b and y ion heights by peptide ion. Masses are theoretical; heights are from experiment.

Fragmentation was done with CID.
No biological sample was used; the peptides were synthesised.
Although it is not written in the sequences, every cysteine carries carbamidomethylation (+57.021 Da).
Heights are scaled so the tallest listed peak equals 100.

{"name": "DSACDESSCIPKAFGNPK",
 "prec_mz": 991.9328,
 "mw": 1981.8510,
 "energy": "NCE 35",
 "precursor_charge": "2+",
 "peak_list": [[858.483, 100, "y8"], [934.419, 57, "y17^2"], [1305.662, 19, "y12"], [717.856, 18, "y13^2"], [1218.630, 15, "y11"], [633.336, 12, "y6"], [971.567, 12, "y9"], [855.385, 12, "y15^2"], [1125.382, 12, "b10"], [1131.598, 11, "y10"], [1739.700, 10, "b16"], [562.298, 9, "y5"], [1434.705, 7, "y13"], [1421.567, 6, "b13"], [1549.732, 5, "y14"], [775.369, 5, "y14^2"], [1568.636, 5, "b14"], [415.230, 4, "y4"], [1012.298, 4, "b9"], [852.268, 4, "b8"], [678.204, 3, "b6"], [761.430, 3, "y7"], [765.236, 3, "b7"], [653.335, 3, "y12^2"], [549.161, 2, "b5"], [434.134, 1, "b4"], [1625.657, 1, "b15"], [870.354, 1, "b16^2"], [1709.762, 1, "y15"], [711.287, 1, "b13^2"], [566.303, 1, "y10^2"], [1222.435, 1, "b11"], [1350.530, 1, "b12"], [358.208, 1, "y3"], [813.332, 1, "b15^2"], [486.287, 1, "y9^2"], [1780.799, 1, "y16"]]}

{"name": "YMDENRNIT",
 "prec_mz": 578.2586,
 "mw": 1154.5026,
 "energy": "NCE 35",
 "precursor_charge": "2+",
 "peak_list": [[518.729, 100, "b8^2"], [861.406, 39, "y7"], [462.187, 17, "b7^2"], [496.727, 13, "y8^2"], [923.368, 12, "b7"], [295.111, 12, "b2"], [1036.452, 7, "b8"], [410.138, 7, "b3"], [809.325, 6, "b6"], [617.337, 6, "y5"], [539.181, 6, "b4"], [746.379, 5, "y6"], [503.294, 4, "y4"], [233.150, 3, "y2"], [431.207, 1, "y7^2"], [653.224, 1, "b5"], [992.447, 1, "y8"], [347.193, 1, "y3"], [309.172, 1, "y5^2"]]}

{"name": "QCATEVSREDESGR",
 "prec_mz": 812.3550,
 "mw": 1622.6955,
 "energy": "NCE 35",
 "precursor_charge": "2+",
 "peak_list": [[448.215, 100, "y4"], [1176.495, 91, "b10"], [319.172, 25, "y3"], [1305.538, 24, "b11"], [1449.591, 18, "b13"], [1061.468, 17, "b9"], [748.326, 15, "y13^2"], [692.285, 13, "y6"], [563.242, 11, "y5"], [517.747, 11, "y9^2"], [848.386, 10, "y7"], [668.310, 10, "y12^2"], [1034.486, 6, "y9"], [289.096, 6, "b2"], [1163.529, 4, "y10"], [776.324, 3, "b7"], [582.268, 2, "y10^2"], [632.792, 2, "y11^2"], [653.272, 2, "b11^2"], [461.181, 1, "b4"]]}

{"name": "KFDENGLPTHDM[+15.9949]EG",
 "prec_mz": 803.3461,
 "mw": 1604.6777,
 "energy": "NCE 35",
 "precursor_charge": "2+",
 "peak_list": [[765.830, 100, "b13^2"], [604.203, 48, "y5"], [739.299, 47, "y13^2"], [701.309, 39, "b12^2"], [1139.548, 30, "b10"], [627.791, 30, "b11^2"], [1254.575, 30, "b11"], [1002.489, 26, "b9"], [972.409, 22, "y9"], [451.224, 19, "b8^2"], [1086.452, 18, "y10"], [391.198, 18, "b3"], [705.251, 18, "y6"], [1215.495, 16, "y11"], [352.117, 13, "y3"], [1477.590, 11, "y13"], [691.305, 11, "b6"], [1330.522, 10, "y12"], [915.388, 10, "y8"], [467.144, 10, "y4"], [634.283, 9, "b5"], [520.240, 8, "b4"], [570.278, 7, "b10^2"], [901.441, 6, "b8"], [458.197, 5, "y8^2"], [486.708, 3, "y9^2"], [276.171, 3, "b2"], [608.251, 2, "y11^2"], [804.389, 1, "b7"], [1401.610, 1, "b12"], [802.304, 1, "y7"], [1530.653, 1, "b13"]]}

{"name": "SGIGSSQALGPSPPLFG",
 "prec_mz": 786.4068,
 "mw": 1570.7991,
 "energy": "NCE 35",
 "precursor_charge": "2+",
 "peak_list": [[771.404, 100, "y8"], [801.410, 52, "b9"], [530.297, 45, "y5"], [1042.516, 44, "b12"], [714.382, 27, "y7"], [1349.706, 23, "b15"], [858.432, 15, "b10"], [884.488, 13, "y9"], [688.326, 12, "b8"], [955.484, 10, "b11"], [955.525, 10, "y10"], [617.289, 9, "b7"], [617.329, 9, "y6"], [1139.569, 4, "b13"], [1170.615, 4, "y12"], [1314.669, 3, "y14"], [1083.583, 2, "y11"], [402.198, 2, "b5"], [1236.622, 1, "b14"], [489.230, 1, "b6"], [223.108, 1, "y2"], [433.245, 1, "y4"], [1257.647, 1, "y13"], [258.145, 1, "b3"], [315.166, 1, "b4"]]}

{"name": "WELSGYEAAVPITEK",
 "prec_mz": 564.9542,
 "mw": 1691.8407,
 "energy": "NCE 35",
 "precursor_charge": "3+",
 "peak_list": [[587.340, 100, "y5"], [1007.447, 57, "b9"], [686.408, 34, "y6"], [936.410, 21, "b8"], [757.445, 19, "y7"], [689.367, 19, "y13^2"], [1106.515, 17, "b10"], [865.373, 15, "b7"], [294.174, 15, "y5^2"], [343.708, 13, "y6^2"], [736.330, 12, "b6"], [490.287, 11, "y4"], [479.266, 9, "y9^2"], [516.245, 9, "b4"], [316.129, 9, "b2"], [828.483, 9, "y8"], [753.888, 8, "y14^2"], [573.267, 7, "b5"], [414.745, 7, "y8^2"], [429.213, 6, "b3"], [379.226, 5, "y7^2"], [377.203, 3, "y3"], [957.525, 2, "y9"], [276.155, 2, "y2"], [189.105, 1, "y3^2"], [560.798, 1, "y10^2"], [1120.589, 1, "y10"], [1203.568, 1, "b11"]]}